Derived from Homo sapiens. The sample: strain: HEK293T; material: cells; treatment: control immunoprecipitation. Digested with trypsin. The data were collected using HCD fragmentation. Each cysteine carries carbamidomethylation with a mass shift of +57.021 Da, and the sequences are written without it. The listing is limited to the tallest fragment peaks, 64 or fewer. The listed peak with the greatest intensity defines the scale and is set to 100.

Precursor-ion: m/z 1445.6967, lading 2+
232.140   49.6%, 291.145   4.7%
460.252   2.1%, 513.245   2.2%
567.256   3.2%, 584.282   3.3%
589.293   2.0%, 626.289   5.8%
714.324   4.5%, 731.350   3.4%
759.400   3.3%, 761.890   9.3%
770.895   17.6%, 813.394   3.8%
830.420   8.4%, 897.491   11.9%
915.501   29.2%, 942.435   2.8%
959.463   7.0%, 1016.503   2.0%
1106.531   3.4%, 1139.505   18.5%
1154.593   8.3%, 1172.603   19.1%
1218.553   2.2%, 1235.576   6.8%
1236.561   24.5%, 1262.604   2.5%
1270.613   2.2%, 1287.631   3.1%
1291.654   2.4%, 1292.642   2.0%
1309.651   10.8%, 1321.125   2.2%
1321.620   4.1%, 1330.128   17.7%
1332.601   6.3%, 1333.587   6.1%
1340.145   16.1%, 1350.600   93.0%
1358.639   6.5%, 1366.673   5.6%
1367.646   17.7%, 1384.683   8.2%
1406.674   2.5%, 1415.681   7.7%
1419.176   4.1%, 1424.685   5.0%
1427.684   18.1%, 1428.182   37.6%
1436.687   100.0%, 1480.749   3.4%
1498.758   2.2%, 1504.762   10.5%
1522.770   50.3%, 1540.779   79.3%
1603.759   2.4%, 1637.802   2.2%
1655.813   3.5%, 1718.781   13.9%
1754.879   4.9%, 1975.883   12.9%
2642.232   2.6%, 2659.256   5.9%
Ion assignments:
232.14 y2 +GR
460.25 y4 +LD
589.29 y5 +E
915.50 y8 +AVR
1172.60 y11 +AAD
1287.63 y12 +D
1540.78 y14 +PR
770.90 y14(2+)
1655.81 y15 +D
1340.15 y24(2+)
513.25 b5
584.28 b6 +A
731.35 b7 +F
830.42 b8 +V
959.46 b9 +E
1106.53 b10 +F
1235.58 b11 +E
1350.60 b12 +D
1603.76 b14 +PR
1718.78 b15 +D
1975.88 b18 +AAD
2659.26 b24
1330.13 b24(2+)
1358.64 b25(2+) +G
897.49 y8-18
1154.59 y11-18
1270.61 y12-17
1522.77 y14-18
761.89 y14-18(2+)
1637.80 y15-18
291.15 b3-18
567.26 b6-17
714.32 b7-17
813.39 b8-17
942.44 b9-17
1218.55 b11-17
1332.60 b12-18
2642.23 b24-17
1321.13 b24-18(2+)
1321.62 b24-17(2+)
1436.69 parent-18(2+)
626.29 PRDAAD internal
Call: NPPGFAFVEFEDPRDAADAVRELDGR
Conf.: near certain, 99%
Modifications: none | Chemical formula: C127H188N36O42 | Cleavages seen: 16 of 25 | Protein: Serine/arginine-rich splicing factor 3 (SRSF3, P84103) | Position in protein: 44-69 | Species: Homo sapiens | Neutral mass: 2889.379 Da | Residues whose order the peaks leave open: N1-P2, P3-F5, P13-R14, A16-D18, A19-R21, L23-D24